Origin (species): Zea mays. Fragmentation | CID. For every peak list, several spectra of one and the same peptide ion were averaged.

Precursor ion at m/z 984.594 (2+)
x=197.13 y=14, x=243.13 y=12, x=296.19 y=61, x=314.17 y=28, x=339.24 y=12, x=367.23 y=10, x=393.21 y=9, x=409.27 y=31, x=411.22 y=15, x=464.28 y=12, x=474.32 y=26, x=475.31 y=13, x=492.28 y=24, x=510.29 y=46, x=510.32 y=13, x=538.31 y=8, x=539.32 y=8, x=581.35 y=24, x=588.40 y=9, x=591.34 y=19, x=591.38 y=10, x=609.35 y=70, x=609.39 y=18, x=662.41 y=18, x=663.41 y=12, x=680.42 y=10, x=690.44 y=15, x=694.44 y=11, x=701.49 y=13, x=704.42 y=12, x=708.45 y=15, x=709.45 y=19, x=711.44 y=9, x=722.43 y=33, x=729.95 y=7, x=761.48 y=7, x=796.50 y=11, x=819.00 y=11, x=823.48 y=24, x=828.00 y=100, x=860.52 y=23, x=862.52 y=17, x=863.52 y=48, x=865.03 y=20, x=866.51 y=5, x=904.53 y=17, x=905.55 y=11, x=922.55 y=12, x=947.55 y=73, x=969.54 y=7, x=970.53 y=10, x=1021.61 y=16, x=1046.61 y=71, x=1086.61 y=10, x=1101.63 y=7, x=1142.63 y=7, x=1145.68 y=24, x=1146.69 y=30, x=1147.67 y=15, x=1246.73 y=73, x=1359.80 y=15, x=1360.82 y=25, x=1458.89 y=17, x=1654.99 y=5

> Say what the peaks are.
474.32 y4; 860.52 y7; 947.55 y8; 1046.61 y9; 1145.68 y10; 1246.73 y11; 1359.80 y12; 680.42 y12²⁺; 1458.89 y13; 729.95 y13²⁺; 1654.99 y15; 828.00 y15²⁺; 863.52 y16²⁺; 243.13 b2; 314.17 b3; 411.22 b4; 510.29 b5; 609.35 b6; 722.43 b7; 823.48 b8; 922.55 b9; 1021.61 b10; 819.00 y15-H2O²⁺; 393.21 b4-H2O; 492.28 b5-H2O; 591.34 b6-H2O; 704.42 b7-H2O; 904.53 b9-H2O; 581.35 a6; 694.44 a7; 197.13 internal PV; 296.19 internal PVV; 367.23 internal APVV; 409.27 internal PVVI; 510.32 internal PVVIT; 609.39 internal PVVITV; 475.31 y4+i; 905.55 b9-H2O+i; 1146.69 y10+i

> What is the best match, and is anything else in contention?
EIAPVVITVVSC(cam)LITILK
Assignment confidence: very high, 99%

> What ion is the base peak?
Ion y15²⁺ is the peak at m/z 828.00: the last 15 residues (PVVITVVSCLITILK), charge 2+.

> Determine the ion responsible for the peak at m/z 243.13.
Ion b2 is the peak at m/z 243.13: the first 2 residues (EI), charge 1+.

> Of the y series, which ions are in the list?
y4, y7, y8, y9, y10, y11, y12, y13, y15 and y16.

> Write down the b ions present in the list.
b2, b3, b4, b5, b6, b7, b8, b9 and b10.